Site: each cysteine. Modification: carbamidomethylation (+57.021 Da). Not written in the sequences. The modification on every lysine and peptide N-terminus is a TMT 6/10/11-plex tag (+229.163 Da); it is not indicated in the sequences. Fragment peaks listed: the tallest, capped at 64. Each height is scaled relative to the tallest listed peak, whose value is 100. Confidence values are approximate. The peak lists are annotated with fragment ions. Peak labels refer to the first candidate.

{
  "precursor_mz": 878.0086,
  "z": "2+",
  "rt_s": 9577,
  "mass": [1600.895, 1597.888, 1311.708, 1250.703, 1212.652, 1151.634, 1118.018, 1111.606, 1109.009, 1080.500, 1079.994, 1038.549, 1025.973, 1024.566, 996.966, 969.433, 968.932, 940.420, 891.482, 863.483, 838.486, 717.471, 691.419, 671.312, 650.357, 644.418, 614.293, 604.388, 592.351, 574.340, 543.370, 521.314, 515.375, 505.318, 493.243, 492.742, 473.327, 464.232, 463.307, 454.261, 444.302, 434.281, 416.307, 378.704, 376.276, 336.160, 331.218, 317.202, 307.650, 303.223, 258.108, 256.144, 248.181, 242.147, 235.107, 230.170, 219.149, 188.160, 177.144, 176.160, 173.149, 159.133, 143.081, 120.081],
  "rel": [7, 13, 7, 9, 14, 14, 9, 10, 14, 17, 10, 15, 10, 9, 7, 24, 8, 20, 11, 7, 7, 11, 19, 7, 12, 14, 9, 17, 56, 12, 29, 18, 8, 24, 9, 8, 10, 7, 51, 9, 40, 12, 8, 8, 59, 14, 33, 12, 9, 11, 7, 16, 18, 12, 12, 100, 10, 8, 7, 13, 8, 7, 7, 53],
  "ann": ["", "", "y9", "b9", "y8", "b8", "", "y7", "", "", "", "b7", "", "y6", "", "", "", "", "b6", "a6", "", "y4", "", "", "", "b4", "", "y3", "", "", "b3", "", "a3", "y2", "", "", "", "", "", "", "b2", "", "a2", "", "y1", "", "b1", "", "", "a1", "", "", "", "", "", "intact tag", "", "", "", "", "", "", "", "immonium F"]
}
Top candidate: TLVTSCFLVEK (almost certain)
Precursor mass error: -1.6 ppm; Backbone bonds with an ion: 10 of 10; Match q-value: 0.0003

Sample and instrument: Source species: Homo sapiens. The digesting enzyme was trypsin. Data were collected with HCD fragmentation on Q Exactive.